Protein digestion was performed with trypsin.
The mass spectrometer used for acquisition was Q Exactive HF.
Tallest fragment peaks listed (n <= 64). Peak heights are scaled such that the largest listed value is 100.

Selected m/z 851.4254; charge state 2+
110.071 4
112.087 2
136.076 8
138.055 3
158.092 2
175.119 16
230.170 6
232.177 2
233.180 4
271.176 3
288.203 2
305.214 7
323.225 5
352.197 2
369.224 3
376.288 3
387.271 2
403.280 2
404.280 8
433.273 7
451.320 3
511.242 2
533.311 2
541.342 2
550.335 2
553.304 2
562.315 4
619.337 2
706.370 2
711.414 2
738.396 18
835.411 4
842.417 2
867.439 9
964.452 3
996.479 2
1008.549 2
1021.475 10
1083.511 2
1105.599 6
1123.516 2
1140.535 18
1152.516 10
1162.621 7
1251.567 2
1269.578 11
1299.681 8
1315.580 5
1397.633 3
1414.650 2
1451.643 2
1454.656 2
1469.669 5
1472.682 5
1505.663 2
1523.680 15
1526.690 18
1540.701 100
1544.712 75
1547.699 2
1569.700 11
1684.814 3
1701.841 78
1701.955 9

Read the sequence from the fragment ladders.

A neutral mass of 1700.836 Da follows from the precursor at m/z 851.4254 with charge 2+.

y series (read from the C-terminus; start 19.018, water plus a proton):
y1 175.119: +156.101 = R
y2 288.203: +113.084 = L/I
y3 387.271: +99.068 = V
y4 550.335: +163.064 = Y
y6 738.396: +188.061 = a mass that would fit G + M, or S + T
y7 867.439: +129.043 = E
y8 996.479: +129.040 = E
y9 1083.511: +87.032 = S
y10 1140.535: +57.024 = G
y11 1269.578: +129.043 = E
Remainder from the last y ion to MH+: 432.27 = Q with the terminal +304.21

b fragments, read from the N-terminus, starting with one proton (1.007):
b1 433.273: +432.266 = Q with the terminal +304.21
b2 562.315: +129.042 = E
b3 619.337: +57.022 = G
b4 706.370: +87.033 = S
b5 835.411: +129.041 = E
b6 964.452: +129.041 = E
b7 1021.475: +57.023 = G
b8 1152.516: +131.041 = M
b9 1315.580: +163.064 = Y
b10 1414.650: +99.070 = V
MH+ - H2O - last b ion: 269.18 = a mass that would fit L/I + R

[+304.2071]-QEGSEEGMYVLR, calculated mass 1700.836 Da, is the peptide that was matched. The ladders do not distinguish L from I.

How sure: very strong, 99%
Assigned peaks: 1701.841 (parent), 1140.535 (y10), 738.396 (y6), 175.119 (y1), 1269.578 (y11), 1152.516 (b8), 1021.475 (b7), 867.439 (y7), 136.076 (imm Y), 433.273 (b1), 305.214 (intact tag), 1315.580 (b9), 835.411 (b5), 562.315 (b2), 964.452 (b6), 271.176 (y2-NH3), 1397.633 (b10-NH3), 706.370 (b4), 1414.650 (b10), 996.479 (y8), 533.311 (y4-NH3), 158.092 (y1-NH3), 1083.511 (y9), 1123.516 (y10-NH3), 842.417 (parent-H2O^2), 288.203 (y2), 550.335 (y4), 112.087 (imm R-NH3), 1251.567 (y11-H2O), 387.271 (y3), 619.337 (b3)